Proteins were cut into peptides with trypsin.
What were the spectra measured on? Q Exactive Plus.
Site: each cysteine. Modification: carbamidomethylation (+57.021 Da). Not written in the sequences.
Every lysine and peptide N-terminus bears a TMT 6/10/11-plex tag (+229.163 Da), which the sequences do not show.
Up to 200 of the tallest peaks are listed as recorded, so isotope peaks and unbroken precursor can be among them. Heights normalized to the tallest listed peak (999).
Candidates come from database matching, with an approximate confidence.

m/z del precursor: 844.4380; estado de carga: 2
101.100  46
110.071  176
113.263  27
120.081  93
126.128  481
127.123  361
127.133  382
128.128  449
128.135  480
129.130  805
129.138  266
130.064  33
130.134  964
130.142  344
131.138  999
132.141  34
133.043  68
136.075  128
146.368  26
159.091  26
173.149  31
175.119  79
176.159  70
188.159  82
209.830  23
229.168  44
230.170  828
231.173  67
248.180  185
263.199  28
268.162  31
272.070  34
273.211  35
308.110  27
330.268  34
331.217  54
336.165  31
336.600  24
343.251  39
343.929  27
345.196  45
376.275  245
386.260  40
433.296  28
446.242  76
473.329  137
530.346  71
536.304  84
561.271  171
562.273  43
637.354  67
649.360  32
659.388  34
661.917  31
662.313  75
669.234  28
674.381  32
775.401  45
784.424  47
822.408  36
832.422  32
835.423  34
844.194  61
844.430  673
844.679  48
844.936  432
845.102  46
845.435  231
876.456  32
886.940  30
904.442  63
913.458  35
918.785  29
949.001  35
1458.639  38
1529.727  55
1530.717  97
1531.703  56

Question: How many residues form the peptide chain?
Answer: Its length is 10 residues.

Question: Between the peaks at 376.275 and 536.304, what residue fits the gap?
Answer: The gap equals 160.029 and corresponds to cysteine (C) with carbamidomethylation, which has a residue mass of 160.031.

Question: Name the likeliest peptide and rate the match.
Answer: TDDTIEFTCK (confidence 0.99)

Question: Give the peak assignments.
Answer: 120.081 immonium F, 126.128 reporter ion, 127.123 reporter ion, 127.133 reporter ion, 128.128 reporter ion, 128.135 reporter ion, 129.130 reporter ion, 129.138 reporter ion, 130.134 reporter ion, 130.142 reporter ion, 131.138 reporter ion, 132.141 reporter ion isotope, 133.043 immonium C(cam), 230.170 intact tag, 231.173 intact tag isotope, 331.217 b1, 376.275 y1, 446.242 b2, 536.304 y2, 561.271 b3, 562.273 b3 isotope, 637.354 y3, 662.313 b4, 775.401 b5, 784.424 y4, 835.423 precursor-H2O++, 844.430 precursor++, 844.936 precursor++ isotope, 845.435 precursor++ 2nd isotope, 904.442 b6, 913.458 y5

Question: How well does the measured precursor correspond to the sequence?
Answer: Calculation gives m/z 844.4343, hence an error of +4.4 ppm.

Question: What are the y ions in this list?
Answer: y1, y2, y3, y4 and y5.

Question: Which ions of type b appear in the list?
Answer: b1, b2, b3, b4, b5 and b6.

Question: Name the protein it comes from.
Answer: Sushi domain-containing protein (LOC519737, A0A3Q1LSC6), residues 242 to 251.